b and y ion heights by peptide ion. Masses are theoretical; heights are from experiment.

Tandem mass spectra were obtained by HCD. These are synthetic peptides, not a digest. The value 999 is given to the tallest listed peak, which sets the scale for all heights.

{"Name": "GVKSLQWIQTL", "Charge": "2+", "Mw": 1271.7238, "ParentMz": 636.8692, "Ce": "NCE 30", "masses": [132.102, 157.097, 233.150, 285.192, 361.208, 372.224, 400.227, 456.769, 474.292, 485.308, 520.798, 571.322, 613.367, 660.372, 799.446, 912.530, 1040.589, 1116.641, 1141.636], "heights": [370, 60, 999, 80, 390, 70, 130, 50, 50, 120, 50, 100, 490, 70, 659, 569, 330, 60, 50], "ion": ["y1", "b2", "y2", "b3", "y3", "b4", "b7^2", "b8^2", "y4", "b5", "b9^2", "b10^2", "b6", "y5", "b7", "b8", "b9", "y9", "b10"]}

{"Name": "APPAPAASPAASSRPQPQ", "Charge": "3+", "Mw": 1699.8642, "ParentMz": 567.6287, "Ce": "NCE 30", "masses": [147.076, 169.097, 244.129, 266.150, 337.187, 434.240, 435.725, 469.241, 505.277, 519.770, 576.314, 616.823, 625.342, 663.346, 665.349, 682.849, 712.374, 729.378, 766.894, 777.905, 799.406, 831.436, 870.443, 941.480, 1038.533, 1125.565, 1196.602], "heights": [300, 483, 999, 200, 300, 33, 33, 67, 83, 266, 150, 50, 100, 333, 33, 183, 216, 166, 83, 33, 466, 150, 400, 133, 200, 50, 33], "ion": ["y1", "b2", "y2", "b3", "b4", "b5", "y8^2", "y4", "b6", "y10^2", "b7", "b14^2", "y5", "b8", "b15^2", "y14^2", "y6", "b16^2", "y16^2", "b17^2", "y7", "b10", "y8", "y9", "y10", "y11", "y12"]}

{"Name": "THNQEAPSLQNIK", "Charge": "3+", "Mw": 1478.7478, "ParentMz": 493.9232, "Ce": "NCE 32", "masses": [147.113, 239.114, 241.111, 260.197, 305.633, 341.151, 353.157, 374.240, 400.237, 481.215, 502.298, 610.258, 615.382, 681.295, 702.414, 799.467], "heights": [370, 300, 40, 240, 260, 20, 100, 120, 669, 430, 130, 679, 150, 280, 480, 999], "ion": ["y1", "b2", "b4^2", "y2", "b5^2", "b6^2", "b3", "y3", "y7^2", "b4", "y4", "b5", "y5", "b6", "y6", "y7"]}

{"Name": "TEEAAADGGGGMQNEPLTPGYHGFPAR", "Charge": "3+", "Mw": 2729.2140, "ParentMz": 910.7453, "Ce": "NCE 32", "masses": [175.119, 231.098, 246.156, 342.682, 343.209, 360.140, 424.214, 431.177, 452.725, 490.277, 501.251, 502.214, 547.299, 551.775, 573.251, 656.844, 684.358, 721.365, 745.300, 842.416, 847.421, 904.442, 936.446, 993.468, 1001.495, 1021.979, 1079.492, 1102.543, 1115.011, 1150.529, 1186.048, 1215.627, 1250.569, 1312.680, 1441.722, 1555.765], "heights": [140, 579, 20, 50, 250, 310, 20, 160, 20, 60, 240, 60, 250, 70, 20, 70, 200, 20, 20, 30, 50, 100, 20, 30, 999, 50, 40, 200, 60, 20, 20, 50, 20, 539, 60, 80], "ion": ["y1", "b2", "y2", "y6^2", "y3", "b3", "y7^2", "b4", "y8^2", "y4", "y9^2", "b5", "y5", "y10^2", "b6", "y12^2", "y6", "y13^2", "b8", "y15^2", "y7", "y8", "y17^2", "y19^2", "y9", "y20^2", "y21^2", "y10", "y22^2", "y23^2", "y24^2", "y11", "y25^2", "y12", "y13", "y14"]}

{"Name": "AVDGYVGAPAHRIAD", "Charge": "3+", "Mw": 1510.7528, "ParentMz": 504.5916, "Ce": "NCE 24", "masses": [134.045, 171.113, 286.140, 343.161, 390.212, 425.730, 454.241, 474.267, 503.775, 506.225, 585.307, 611.326, 613.817, 662.314, 671.331, 720.865, 779.416, 850.453, 907.474, 1006.543], "heights": [20, 200, 40, 10, 90, 20, 110, 10, 160, 10, 50, 10, 170, 60, 999, 40, 170, 20, 100, 20], "ion": ["y1", "b2", "b3", "b4", "y7^2", "y8^2", "y9^2", "y4", "y10^2", "b5", "y11^2", "y5", "y12^2", "b7", "y13^2", "y14^2", "y7", "y8", "y9", "y10"]}

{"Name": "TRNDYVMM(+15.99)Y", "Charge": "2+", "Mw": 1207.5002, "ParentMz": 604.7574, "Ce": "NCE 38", "masses": [182.081, 258.156, 325.648, 329.117, 372.199, 460.157, 487.226, 650.289, 749.358, 880.398, 1027.434], "heights": [170, 50, 20, 270, 30, 40, 879, 889, 999, 599, 20], "ion": ["y1", "b2", "b5^2", "y2", "b3", "y3", "b4", "b5", "b6", "b7", "b8"]}

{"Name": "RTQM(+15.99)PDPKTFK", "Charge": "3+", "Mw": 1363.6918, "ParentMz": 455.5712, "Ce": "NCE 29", "masses": [147.113, 193.611, 258.156, 267.129, 294.181, 310.692, 386.215, 395.229, 416.732, 523.324, 533.250, 536.266, 609.800, 620.377, 735.404, 745.330, 832.456], "heights": [90, 30, 40, 100, 40, 999, 330, 110, 40, 80, 240, 30, 20, 350, 20, 529, 110], "ion": ["y1", "b3^2", "b2", "b4^2", "y2", "y5^2", "b3", "y3", "y7^2", "y4", "b4", "b9^2", "b10^2", "y5", "y6", "b6", "y7"]}

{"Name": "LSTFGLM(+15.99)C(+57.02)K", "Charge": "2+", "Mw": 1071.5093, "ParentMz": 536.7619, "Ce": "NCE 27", "masses": [147.113, 201.123, 302.171, 307.143, 386.180, 436.704, 454.179, 480.220, 567.263, 624.284, 771.353, 872.400, 959.432], "heights": [60, 320, 50, 90, 200, 250, 160, 40, 140, 999, 639, 769, 539], "ion": ["y1", "b2", "b3", "y2", "y6^2", "y7^2", "y3", "y8^2", "y4", "y5", "y6", "y7", "y8"]}

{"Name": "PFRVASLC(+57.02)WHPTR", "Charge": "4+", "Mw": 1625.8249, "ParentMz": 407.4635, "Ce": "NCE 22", "masses": [175.119, 187.113, 201.118, 255.643, 276.167, 286.171, 329.687, 348.682, 352.840, 373.219, 401.230, 409.541, 418.878, 428.698, 461.575, 466.245, 485.240, 510.278, 510.598, 528.756, 564.274, 571.335, 613.809, 627.814, 658.367, 696.358, 771.451, 931.482], "heights": [20, 70, 30, 30, 20, 80, 20, 20, 10, 500, 20, 490, 170, 70, 110, 20, 50, 60, 999, 110, 30, 20, 20, 20, 20, 20, 30, 20], "ion": ["y1", "y3^2", "b3^2", "y4^2", "y2", "b5^2", "b6^2", "y5^2", "y8^3", "y3", "b3", "y10^3", "b10^3", "y6^2", "y11^3", "b8^2", "y7^2", "y4", "y12^3", "y8^2", "y9^2", "b5", "y10^2", "b10^2", "b6", "y5", "b7", "b8"]}

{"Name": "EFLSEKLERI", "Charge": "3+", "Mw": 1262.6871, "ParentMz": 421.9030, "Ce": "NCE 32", "masses": [132.102, 277.118, 288.203, 329.716, 394.237, 417.246, 437.753, 494.295, 530.330, 567.830, 658.425, 787.467, 874.499], "heights": [120, 10, 120, 330, 60, 450, 999, 280, 799, 30, 509, 130, 190], "ion": ["y1", "b2", "y2", "y5^2", "y6^2", "y3", "y7^2", "y8^2", "y4", "y9^2", "y5", "y6", "y7"]}

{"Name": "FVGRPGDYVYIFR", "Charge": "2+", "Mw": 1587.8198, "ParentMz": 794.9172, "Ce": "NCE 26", "masses": [175.119, 247.144, 460.267, 565.287, 577.785, 729.368, 860.466, 991.500, 1129.568, 1154.563, 1267.647, 1414.715], "heights": [290, 130, 390, 40, 80, 959, 999, 60, 559, 160, 70, 160], "ion": ["y1", "b2", "b4", "y9^2", "b10^2", "b7", "y6", "b9", "y9", "b10", "b11", "b12"]}